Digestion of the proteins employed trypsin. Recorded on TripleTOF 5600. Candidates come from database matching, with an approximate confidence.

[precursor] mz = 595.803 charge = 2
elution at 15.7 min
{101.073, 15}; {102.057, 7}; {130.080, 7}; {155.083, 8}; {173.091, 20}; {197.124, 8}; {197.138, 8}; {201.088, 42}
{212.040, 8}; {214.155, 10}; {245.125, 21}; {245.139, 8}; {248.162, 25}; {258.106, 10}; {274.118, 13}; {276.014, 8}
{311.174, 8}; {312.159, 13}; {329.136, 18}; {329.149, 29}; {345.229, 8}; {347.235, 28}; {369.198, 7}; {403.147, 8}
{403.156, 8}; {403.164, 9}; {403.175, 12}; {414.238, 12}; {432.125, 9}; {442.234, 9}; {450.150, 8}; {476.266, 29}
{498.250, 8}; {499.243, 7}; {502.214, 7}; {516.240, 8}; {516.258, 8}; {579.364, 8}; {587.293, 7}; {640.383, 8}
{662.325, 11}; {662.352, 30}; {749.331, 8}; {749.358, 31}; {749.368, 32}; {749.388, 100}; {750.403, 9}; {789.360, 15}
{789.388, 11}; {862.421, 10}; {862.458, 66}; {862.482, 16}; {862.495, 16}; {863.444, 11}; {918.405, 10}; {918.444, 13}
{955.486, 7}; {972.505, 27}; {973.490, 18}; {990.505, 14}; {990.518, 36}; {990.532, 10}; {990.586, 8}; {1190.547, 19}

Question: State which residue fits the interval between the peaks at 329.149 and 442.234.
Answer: For a gap of 113.085, the match is leucine or isoleucine (L/I), with residue mass 113.084.

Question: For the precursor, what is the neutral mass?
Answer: The value is 1189.591 Da, the product of (m/z − 1.00728) and 2.

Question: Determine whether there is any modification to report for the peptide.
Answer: No, there is none to report.

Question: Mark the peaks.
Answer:
248.162,y2 +TK
347.235,y3 +V
476.266,y4 +E
662.352,y5 +W
749.388,y6 +S
862.458,y7 +I
990.532,y8 +Q
201.088,b2 +AE
329.149,b3 +Q
442.234,b4 +I
972.505,y8-H2O
973.490,y8-NH3
173.091,a2
414.238,a4
587.293,parent-NH3++
403.164,int(SWE)
101.073,Q immonium
102.057,E immonium

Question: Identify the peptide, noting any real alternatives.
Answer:
- AEQISWEVTK 0.99

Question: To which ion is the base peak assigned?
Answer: The peak at m/z 749.388 comes from y6, that is, the last 6 residues (SWEVTK), charge 1+.

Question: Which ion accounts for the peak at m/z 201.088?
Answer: That peak, m/z 201.088, is b2: the first 2 residues (AE), charge 1+.

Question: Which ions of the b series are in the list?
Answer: b2, b3 and b4.